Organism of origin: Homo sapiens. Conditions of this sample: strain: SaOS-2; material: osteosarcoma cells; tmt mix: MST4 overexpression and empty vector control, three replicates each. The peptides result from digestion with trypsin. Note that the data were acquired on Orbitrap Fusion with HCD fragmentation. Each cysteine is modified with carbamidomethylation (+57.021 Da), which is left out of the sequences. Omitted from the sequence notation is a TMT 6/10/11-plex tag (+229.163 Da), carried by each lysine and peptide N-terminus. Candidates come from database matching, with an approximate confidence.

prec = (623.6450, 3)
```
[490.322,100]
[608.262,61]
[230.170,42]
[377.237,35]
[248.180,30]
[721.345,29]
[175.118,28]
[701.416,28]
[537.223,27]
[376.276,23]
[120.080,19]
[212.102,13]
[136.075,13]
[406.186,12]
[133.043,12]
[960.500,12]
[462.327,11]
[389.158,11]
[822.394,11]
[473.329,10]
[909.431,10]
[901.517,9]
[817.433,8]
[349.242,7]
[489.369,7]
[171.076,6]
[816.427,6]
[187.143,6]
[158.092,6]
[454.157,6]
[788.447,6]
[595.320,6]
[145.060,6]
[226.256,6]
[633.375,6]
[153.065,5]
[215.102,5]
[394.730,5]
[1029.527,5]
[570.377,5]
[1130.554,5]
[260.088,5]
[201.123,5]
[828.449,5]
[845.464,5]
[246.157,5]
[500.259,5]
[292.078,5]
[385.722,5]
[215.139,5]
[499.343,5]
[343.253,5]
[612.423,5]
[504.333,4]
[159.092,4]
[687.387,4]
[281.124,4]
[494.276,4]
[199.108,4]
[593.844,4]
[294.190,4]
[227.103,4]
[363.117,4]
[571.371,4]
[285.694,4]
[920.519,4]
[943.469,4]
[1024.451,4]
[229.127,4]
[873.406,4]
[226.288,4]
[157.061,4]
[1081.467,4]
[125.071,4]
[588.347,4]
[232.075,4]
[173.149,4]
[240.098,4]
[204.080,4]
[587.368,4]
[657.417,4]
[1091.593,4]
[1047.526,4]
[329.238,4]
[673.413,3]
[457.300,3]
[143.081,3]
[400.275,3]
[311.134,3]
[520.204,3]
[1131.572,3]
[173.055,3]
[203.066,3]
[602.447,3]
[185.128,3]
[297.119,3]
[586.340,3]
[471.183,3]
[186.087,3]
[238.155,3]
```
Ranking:
1) FLPNSGDSTLAMCAR | 99%
PTMs: only the fixed ones
Molecular formula: C76[13C]4H130N21[15N]O25S2
Error: +0.4 ppm
Bond coverage: 14 of 14
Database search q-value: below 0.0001
Protein match: DDB1- and CUL4-associated factor 8 (DCAF8, Q5TAQ9)
Residues: 244-258
Taxon: Homo sapiens
Neutral mass: 1867.913 Da
Order not fixed by the main ion series: none
Peak assignments: b2 at 490.32 | y5 at 608.26 | cleaved tag at 230.17 | b1 at 377.24 | y6 at 721.35 | y1 at 175.12 | b4 at 701.42 | y4 at 537.22 | Imm-F at 120.08 | PN internal at 212.10 | y3 at 406.19 | Imm-C(cam) at 133.04 | b7 at 960.50 | a2 at 462.33 | y3-NH3 at 389.16 | y7 at 822.39 | y8 at 909.43 | a1 at 349.24 | TL-CO internal at 187.14 | y1-NH3 at 158.09 | b5 at 788.45 | SG internal at 145.06 | b8-H2O at 1029.53 | b9-H2O at 1130.55 | SGD internal at 260.09 | b6-NH3 at 828.45 | b6 at 845.46 | y2 at 246.16 | MC internal at 292.08 | TL internal at 215.14 | AMC internal at 363.12 | b7-NH3 at 943.47 | y9 at 1024.45 | y2-NH3 at 229.13 | y10 at 1081.47 | CA internal at 232.08 | CA-CO internal at 204.08 | b3 at 587.37 | b8 at 1047.53 | y4-NH3 at 520.20 | GD internal at 173.06 | DS internal at 203.07 | LA internal at 185.13 | PNSGD internal at 471.18